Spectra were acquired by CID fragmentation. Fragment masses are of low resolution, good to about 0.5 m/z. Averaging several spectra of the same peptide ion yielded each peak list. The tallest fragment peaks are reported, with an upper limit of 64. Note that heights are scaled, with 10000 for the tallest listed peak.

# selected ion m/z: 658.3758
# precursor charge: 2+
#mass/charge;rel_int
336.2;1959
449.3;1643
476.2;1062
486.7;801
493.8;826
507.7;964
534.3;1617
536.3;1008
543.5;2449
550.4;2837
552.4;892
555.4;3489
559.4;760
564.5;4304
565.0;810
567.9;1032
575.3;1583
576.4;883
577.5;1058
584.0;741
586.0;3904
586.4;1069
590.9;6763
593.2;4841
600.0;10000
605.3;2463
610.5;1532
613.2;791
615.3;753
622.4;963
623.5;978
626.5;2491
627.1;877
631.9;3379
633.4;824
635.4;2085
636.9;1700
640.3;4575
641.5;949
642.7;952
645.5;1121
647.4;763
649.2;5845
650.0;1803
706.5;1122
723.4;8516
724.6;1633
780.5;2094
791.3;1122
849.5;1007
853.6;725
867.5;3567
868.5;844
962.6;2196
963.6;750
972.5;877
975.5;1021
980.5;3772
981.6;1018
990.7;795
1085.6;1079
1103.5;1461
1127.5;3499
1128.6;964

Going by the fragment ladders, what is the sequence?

The neutral mass calculated from the precursor m/z 658.3758 and charge 2+ is 1314.737 Da.

y series from the C-terminal end, starting value H2O + H+ (19.018):
y 336.2: +317.2 = possibly M + W (order not shown)
y 449.3: +113.1 = L/I
y 536.3: +87.0 = S
y 593.2: +56.9 = G
y 706.5: +113.3 = L/I
y 853.6: +147.1 = F
y 990.7: +137.1 = H
y 1103.5: +112.8 = L/I
Last y -> MH+ (whole peptide): 212.2 = possibly D + P, or L/I + V (order not shown)

b-ion ladder, read starting at the N-terminus, from a single proton (1.007):
b 610.5: +609.5 = residues not identified by this step
b 723.4: +112.9 = L/I
b 780.5: +57.1 = G
b 867.5: +87.0 = S
b 980.5: +113.0 = L/I
b 1127.5: +147.0 = possibly F, or M(+15.99)
Subtract the last b ion from the whole peptide (MH+, less water): 170.2 = possibly A + V, or G + L/I (order not shown)

Sequence with mass gaps: <gap 212.2>LHFLGSL<gap 147.0><gap 170.2>. Any L could be I.

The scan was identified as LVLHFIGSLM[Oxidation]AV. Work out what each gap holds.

212.2 Da is LV, whose residues add up to 212.152.
147.0 Da is M[Oxidation], whose residues add up to 147.035.
170.2 Da is AV, whose residues add up to 170.106.
The whole peptide comes to 1314.737 Da, against 1314.737 measured.

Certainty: high
Fragment assignments:
| m/z | ion |
|---|---|
| 600.0 | b(11)(2+) |
| 723.4 | b(6) |
| 649.2 | parent-H2O(2+) |
| 593.2 | y(6) |
| 564.5 | b(10)(2+) |
| 980.5 | b(9) |
| 867.5 | b(8) |
| 1127.5 | b(10) |
| 962.6 | b(9)-H2O |
| 780.5 | b(7) |
| 336.2 | y(3) |
| 449.3 | y(4) |
| 724.6 | b(6) isotope |
| 575.3 | y(6)-H2O |
| 610.5 | b(5) |
| 1103.5 | y(10) |
| 706.5 | y(7) |
| 1085.6 | y(10)-H2O |
| 981.6 | b(9) isotope |
| 536.3 | y(5) |
| 849.5 | b(8)-H2O |
| 1128.6 | b(10) isotope |
| 552.4 | y(10)(2+) |
| 972.5 | y(9)-H2O |
| 868.5 | b(8) isotope |
| 990.7 | y(9) |
| 963.6 | b(9)-H2O isotope |
| 853.6 | y(8) |